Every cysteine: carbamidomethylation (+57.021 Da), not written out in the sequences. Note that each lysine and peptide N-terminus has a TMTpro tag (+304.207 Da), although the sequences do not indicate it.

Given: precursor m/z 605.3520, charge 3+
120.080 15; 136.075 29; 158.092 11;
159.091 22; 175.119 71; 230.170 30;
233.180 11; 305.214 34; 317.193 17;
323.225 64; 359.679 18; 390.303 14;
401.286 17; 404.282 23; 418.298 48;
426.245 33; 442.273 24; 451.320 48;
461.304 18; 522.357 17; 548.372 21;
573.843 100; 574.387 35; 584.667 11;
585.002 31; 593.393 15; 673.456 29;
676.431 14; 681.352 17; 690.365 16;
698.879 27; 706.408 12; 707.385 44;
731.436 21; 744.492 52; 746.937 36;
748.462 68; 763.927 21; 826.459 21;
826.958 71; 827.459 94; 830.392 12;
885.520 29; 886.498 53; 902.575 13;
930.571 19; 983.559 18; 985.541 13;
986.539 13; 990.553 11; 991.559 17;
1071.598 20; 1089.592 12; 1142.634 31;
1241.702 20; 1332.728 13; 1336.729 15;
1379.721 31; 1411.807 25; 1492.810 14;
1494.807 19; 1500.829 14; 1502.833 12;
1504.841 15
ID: IPQERPTSAELLR, very likely, 90%
Modifications: only the fixed ones
Molecular formula: C73[13C]7H137N21[15N]2O24
Monoisotopic mass: 1813.0382 Da
Precursor mass error: -2.2 ppm
Backbone bonds with an ion: 5 of 12
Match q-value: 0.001
Protein's organism: Homo sapiens
Precursor neutral mass: 1813.034 Da
Marked peaks: 158.092 y1-17, 175.119 y1, 305.214 tag ion, 390.303 a1, 401.286 y3, 418.298 b1, 690.365 y12-17^2, 698.879 y12^2, 707.385 b10^2, 763.927 b11^2, 886.498 y8, 1379.721 y12-17

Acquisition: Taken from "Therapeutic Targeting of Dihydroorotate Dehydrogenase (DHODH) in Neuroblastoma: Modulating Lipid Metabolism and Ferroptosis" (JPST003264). Sample origin: Homo sapiens. Conditions of this sample: strain: SK-N-BE(2)C; material: cells; medium: DMEM with 10% fetal bovine serum; mixed conditions: Regorafenib vs DMSO vehicle, DHODH shRNA knockdown vs LacZ control; fraction: fraction 7. The peptides come from proteins digested with trypsin. Instrument used: Orbitrap Fusion Lumos. Fragmentation used: HCD.